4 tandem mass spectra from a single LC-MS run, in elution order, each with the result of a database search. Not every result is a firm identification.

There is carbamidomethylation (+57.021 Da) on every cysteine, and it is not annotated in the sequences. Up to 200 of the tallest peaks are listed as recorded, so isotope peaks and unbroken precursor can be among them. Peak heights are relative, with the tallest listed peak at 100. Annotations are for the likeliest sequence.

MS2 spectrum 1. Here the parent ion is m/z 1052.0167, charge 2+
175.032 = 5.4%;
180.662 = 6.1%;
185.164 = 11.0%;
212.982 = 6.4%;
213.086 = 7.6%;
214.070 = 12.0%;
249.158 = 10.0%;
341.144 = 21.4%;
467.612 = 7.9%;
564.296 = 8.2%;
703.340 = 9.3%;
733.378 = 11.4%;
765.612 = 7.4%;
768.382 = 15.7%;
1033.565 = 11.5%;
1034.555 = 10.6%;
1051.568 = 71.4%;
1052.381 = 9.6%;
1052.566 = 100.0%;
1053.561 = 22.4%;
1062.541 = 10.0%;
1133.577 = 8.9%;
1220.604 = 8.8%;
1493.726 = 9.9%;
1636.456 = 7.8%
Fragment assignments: 733.378 y7, 1062.541 y10 +TVE, 1133.577 y11 +A, 1220.604 y12 +S, 1493.726 y14 +CI, 341.144 internal PDQ
Sequence: VAPDQVCISATVETKGN(deam)NAK, uncertain; VAPDQVCISATVETKGNN(deam)AK, outside chance
The site of the modification is ambiguous.

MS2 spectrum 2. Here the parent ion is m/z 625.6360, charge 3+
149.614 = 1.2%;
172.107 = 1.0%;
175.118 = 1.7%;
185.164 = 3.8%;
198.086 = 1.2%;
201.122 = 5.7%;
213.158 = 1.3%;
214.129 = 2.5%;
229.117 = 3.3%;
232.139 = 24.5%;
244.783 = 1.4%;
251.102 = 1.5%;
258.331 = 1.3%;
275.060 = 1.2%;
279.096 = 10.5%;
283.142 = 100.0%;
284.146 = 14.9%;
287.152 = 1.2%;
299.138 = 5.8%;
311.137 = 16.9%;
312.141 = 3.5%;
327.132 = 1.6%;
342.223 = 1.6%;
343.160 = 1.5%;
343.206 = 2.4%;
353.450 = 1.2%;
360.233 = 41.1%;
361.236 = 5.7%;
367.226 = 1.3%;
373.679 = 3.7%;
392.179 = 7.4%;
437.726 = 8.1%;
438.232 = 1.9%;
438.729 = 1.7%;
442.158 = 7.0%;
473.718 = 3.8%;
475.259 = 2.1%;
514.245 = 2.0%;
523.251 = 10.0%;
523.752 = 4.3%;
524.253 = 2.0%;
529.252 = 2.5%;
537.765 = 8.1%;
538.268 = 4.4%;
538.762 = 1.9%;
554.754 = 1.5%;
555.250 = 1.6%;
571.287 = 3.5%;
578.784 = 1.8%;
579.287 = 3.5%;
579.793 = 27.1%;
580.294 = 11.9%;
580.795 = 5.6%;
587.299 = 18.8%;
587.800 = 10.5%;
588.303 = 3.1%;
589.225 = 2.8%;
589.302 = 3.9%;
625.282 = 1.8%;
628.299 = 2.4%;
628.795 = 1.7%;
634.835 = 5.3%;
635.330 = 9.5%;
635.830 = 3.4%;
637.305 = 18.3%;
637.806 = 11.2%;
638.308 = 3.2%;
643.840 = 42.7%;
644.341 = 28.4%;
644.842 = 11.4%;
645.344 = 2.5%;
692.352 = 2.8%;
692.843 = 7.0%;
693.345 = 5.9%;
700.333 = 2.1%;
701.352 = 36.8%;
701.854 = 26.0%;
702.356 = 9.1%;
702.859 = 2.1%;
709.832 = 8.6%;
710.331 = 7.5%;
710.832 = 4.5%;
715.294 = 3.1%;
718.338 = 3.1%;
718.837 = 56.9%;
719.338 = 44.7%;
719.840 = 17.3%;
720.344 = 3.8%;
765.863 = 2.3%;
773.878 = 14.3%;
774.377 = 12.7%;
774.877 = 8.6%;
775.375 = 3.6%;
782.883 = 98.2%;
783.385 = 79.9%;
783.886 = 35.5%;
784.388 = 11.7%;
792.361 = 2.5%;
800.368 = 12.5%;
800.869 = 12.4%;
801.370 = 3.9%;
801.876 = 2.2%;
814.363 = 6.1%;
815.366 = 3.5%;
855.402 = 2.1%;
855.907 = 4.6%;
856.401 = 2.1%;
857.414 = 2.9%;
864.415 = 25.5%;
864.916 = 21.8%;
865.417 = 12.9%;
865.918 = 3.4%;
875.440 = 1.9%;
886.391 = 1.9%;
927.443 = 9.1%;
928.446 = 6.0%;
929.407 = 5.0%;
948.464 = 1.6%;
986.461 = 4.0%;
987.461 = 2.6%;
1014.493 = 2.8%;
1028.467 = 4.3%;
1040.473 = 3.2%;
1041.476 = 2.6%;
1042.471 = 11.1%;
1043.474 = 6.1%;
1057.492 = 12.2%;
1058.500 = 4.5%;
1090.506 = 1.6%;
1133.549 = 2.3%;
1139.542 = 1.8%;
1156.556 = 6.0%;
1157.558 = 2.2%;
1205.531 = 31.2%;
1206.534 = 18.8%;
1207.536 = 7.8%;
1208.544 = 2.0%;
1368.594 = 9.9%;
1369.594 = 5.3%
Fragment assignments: 360.233 y3 +GRK, 475.259 y4 +N(deam), 589.302 y5 +N, 718.338 y6 +E, 437.726 y7 2+ +R, 537.765 y9 2+ +AE, 587.299 y10 2+ +V, 643.840 y11 2+ +I, 701.352 y12 2+ +D, 782.883 y13 2+ +Y, 864.415 y14 2+ +Y, 311.137 b2 +FY, 589.225 b4 +YD, 579.287 b9 2+, 342.223 y3-H2O, 343.206 y3-NH3, 172.107 y3-NH3 2+, 700.333 y6-H2O, 857.414 y7-NH3, 986.461 y8-NH3, 1057.492 y9-NH3, 529.252 y9-NH3 2+, 1156.556 y10-NH3, 578.784 y10-NH3 2+, 634.835 y11-H2O 2+, 635.330 y11-NH3 2+, 692.352 y12-H2O 2+, 692.843 y12-NH3 2+, 773.878 y13-H2O 2+, 1139.542 b9-H2O, 283.142 a2, 185.164 internal IV-CO, 201.122 internal DI-CO, 213.158 internal IV, 214.129 internal GR, 229.117 internal DI, 251.102 internal YD-CO, 279.096 internal YD, 299.138 internal YY-CO, 327.132 internal YY, 392.179 internal YDI, 442.158 internal YYD, 284.146 a2 M+1, 312.141 b2 M+1, 361.236 y3 M+1, 438.232 y7 2+ M+1, 538.268 y9 2+ M+1, 587.800 y10 2+ M+1, 588.303 y10 2+ M+2, 635.830 y11-NH3 2+ M+1, 644.341 y11 2+ M+1, 644.842 y11 2+ M+2, 645.344 y11 2+ M+3, 693.345 y12-NH3 2+ M+1, 701.854 y12 2+ M+1, 702.356 y12 2+ M+2, 702.859 y12 2+ M+3, 774.377 y13-H2O 2+ M+1, 774.877 y13-H2O 2+ M+2, 775.375 y13-H2O 2+ M+3, 783.385 y13 2+ M+1, 783.886 y13 2+ M+2, 784.388 y13 2+ M+3, 864.916 y14 2+ M+1, 865.417 y14 2+ M+2, 865.918 y14 2+ M+3, 987.461 y8-NH3 M+1, 1058.500 y9-NH3 M+1, 1157.558 y10-NH3 M+1
Sequence: FYYDIVAERENN(deam)GRK, secure

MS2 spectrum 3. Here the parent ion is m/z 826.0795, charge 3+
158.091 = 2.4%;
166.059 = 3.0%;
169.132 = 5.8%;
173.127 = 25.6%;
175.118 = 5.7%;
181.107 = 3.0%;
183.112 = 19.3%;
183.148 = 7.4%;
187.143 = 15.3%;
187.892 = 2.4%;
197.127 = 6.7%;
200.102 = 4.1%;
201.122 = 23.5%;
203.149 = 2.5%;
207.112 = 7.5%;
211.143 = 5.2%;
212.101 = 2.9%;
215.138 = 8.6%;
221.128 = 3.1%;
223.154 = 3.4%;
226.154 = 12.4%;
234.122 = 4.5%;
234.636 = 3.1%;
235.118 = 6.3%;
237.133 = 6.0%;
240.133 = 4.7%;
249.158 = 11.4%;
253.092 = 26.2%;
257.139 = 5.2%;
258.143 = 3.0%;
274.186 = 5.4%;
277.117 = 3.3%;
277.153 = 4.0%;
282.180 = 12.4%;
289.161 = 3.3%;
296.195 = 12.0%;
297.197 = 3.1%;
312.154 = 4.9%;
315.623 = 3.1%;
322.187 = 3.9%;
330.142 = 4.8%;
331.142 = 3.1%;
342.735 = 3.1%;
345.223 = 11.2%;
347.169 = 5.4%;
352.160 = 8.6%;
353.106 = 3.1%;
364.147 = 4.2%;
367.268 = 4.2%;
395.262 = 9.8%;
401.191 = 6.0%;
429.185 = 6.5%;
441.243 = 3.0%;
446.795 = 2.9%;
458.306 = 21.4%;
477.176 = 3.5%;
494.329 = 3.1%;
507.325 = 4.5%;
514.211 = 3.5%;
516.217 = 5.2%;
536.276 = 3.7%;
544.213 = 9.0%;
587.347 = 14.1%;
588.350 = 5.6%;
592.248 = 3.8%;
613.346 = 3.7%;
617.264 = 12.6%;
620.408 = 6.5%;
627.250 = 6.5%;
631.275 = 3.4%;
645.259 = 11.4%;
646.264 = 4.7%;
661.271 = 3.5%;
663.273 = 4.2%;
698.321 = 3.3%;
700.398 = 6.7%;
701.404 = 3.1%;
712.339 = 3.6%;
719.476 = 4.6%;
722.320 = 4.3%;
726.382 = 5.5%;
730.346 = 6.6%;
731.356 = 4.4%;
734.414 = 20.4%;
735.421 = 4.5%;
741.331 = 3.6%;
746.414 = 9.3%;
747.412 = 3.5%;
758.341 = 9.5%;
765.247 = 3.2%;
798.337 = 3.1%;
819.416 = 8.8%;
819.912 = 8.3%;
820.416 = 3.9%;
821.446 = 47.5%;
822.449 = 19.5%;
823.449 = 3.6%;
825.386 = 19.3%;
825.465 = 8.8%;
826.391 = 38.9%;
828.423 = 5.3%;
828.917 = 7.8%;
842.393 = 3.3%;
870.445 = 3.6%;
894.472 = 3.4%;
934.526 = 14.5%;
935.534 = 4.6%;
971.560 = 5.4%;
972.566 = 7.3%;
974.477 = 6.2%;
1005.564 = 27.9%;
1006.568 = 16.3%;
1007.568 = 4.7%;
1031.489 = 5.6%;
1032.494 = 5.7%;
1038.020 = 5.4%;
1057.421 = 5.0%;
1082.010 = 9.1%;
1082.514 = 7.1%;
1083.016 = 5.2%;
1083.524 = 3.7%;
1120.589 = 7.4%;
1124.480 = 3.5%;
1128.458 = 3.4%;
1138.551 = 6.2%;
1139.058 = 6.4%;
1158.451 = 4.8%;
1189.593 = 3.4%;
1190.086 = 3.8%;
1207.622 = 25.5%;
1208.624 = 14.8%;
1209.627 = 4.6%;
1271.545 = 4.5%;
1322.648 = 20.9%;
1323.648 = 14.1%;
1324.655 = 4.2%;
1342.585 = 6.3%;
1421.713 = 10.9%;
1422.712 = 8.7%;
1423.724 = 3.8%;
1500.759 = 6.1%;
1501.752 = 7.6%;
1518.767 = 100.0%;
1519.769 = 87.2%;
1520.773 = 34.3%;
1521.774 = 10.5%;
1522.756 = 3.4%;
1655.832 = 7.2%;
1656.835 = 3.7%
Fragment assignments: 203.149 y1 +R(me2), 274.186 y2 +A, 345.223 y3 +A, 458.306 y4 +L, 587.347 y5 +E, 734.414 y6 +F, 821.446 y7 +S, 934.526 y8 +L, 1005.564 y9 +A, 1120.589 y10 +D, 1207.622 y11 +S, 1322.648 y12 +D, 1421.713 y13 +V, 1518.767 y14 +P, 1655.832 y15 +H, 828.423 y15 2+, 1031.489 y19 2+, 1082.010 y20 2+ +T, 1138.551 y21 2+ +L, 201.122 b2 +VT, 1500.759 y14-H2O, 1501.752 y14-NH3, 819.416 y15-H2O 2+, 183.112 b2-H2O, 296.195 b3-H2O, 173.127 a2, 169.132 internal PV-CO, 187.143 internal TL-CO, 197.127 internal PV, 215.138 internal TL, 235.118 internal HP, 277.117 internal FE, 312.154 internal PVD, 364.147 internal SFE, 429.185 internal GSFH, 514.211 internal PVDSD, 297.197 b3-H2O M+1, 588.350 y5 M+1, 735.421 y6 M+1, 819.912 y15-H2O 2+ M+1, 820.416 y15-H2O 2+ M+2, 822.449 y7 M+1, 823.449 y7 M+2, 935.534 y8 M+1, 1006.568 y9 M+1, 1007.568 y9 M+2, 1082.514 y20 2+ M+1, 1083.016 y20 2+ M+2, 1083.524 y20 2+ M+3, 1139.058 y21 2+ M+1, 1208.624 y11 M+1, 1209.627 y11 M+2, 1323.648 y12 M+1, 1324.655 y12 M+2, 1422.712 y13 M+1, 1423.724 y13 M+2, 1519.769 y14 M+1, 1520.773 y14 M+2, 1521.774 y14 M+3, 1656.835 y15 M+1
Sequence: VTLTDGSFHPVDSDALSFELAAR(me2), favoured

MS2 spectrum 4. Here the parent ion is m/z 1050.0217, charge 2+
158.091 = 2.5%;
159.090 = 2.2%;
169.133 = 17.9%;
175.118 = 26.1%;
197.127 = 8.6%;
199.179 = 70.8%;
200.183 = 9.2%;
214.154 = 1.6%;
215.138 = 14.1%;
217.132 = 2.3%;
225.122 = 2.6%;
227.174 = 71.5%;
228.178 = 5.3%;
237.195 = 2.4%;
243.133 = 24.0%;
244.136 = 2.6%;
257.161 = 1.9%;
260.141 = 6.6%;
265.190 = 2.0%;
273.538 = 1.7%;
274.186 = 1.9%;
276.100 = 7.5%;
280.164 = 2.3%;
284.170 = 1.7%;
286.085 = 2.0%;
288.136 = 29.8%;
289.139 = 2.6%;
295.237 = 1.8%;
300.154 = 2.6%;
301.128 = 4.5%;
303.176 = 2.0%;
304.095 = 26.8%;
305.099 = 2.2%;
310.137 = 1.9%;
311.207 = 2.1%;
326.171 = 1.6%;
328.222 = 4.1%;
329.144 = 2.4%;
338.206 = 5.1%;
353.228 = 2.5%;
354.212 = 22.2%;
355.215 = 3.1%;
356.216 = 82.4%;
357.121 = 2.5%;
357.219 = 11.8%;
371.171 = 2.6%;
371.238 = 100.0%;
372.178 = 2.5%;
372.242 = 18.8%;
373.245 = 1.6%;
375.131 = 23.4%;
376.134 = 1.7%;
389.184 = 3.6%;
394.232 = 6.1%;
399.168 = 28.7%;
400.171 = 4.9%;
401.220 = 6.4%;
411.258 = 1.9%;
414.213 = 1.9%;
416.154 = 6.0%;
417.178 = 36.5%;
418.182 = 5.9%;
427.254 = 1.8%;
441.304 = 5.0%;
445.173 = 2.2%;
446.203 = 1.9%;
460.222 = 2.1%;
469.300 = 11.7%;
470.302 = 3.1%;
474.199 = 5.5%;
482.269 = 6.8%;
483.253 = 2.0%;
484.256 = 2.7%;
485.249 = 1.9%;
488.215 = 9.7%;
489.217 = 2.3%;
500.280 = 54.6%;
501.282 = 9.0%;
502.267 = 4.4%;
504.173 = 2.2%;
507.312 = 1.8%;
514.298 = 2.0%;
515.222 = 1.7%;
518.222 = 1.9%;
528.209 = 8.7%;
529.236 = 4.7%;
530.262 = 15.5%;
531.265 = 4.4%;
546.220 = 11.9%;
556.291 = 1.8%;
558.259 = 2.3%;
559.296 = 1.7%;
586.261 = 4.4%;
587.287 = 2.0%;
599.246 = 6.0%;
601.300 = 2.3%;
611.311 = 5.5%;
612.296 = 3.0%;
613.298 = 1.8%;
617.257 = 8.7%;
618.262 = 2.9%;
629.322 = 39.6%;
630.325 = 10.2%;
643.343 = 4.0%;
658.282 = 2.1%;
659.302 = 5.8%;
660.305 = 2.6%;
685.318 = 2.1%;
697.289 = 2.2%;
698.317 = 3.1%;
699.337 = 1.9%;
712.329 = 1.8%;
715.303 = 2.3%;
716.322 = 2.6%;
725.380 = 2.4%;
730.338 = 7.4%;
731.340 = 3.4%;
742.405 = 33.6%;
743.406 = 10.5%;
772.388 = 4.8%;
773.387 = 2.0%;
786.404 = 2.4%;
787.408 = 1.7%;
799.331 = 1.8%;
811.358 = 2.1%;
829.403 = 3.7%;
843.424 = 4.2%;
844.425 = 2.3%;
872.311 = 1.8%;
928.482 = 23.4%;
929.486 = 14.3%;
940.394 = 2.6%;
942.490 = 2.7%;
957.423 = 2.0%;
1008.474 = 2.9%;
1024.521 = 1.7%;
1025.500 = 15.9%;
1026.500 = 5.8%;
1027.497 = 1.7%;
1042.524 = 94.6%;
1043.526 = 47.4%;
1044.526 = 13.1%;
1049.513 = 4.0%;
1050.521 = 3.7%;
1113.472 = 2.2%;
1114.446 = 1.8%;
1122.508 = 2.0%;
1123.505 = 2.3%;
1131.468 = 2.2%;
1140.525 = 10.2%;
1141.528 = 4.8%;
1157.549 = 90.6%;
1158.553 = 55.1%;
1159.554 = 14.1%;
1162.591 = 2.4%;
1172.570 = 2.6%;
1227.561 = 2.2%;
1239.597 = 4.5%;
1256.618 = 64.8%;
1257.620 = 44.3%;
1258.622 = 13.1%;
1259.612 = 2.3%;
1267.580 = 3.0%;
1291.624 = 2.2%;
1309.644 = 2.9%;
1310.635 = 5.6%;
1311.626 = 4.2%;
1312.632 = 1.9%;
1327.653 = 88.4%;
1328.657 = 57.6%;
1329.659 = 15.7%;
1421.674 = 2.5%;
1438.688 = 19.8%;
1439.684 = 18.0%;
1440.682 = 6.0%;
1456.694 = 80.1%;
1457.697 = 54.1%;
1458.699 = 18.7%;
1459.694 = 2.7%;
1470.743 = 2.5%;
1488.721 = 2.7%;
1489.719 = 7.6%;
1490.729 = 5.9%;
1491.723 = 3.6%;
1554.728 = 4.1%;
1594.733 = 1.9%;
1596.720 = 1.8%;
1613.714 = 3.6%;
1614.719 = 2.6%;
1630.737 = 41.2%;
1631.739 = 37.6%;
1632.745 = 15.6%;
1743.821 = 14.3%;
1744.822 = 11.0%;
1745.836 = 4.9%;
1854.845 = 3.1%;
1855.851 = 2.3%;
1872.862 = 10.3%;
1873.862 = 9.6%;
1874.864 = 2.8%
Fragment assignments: no assignments
Sequence: unknown

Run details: Biological source: Flavobacterium johnsoniae UW101. The sample: strain: UW101; material: soluble fraction; extract: SDS-PAGE gel bands, trypsin digest. Digestion of the proteins employed trypsin. The instrument was Orbitrap Fusion Lumos.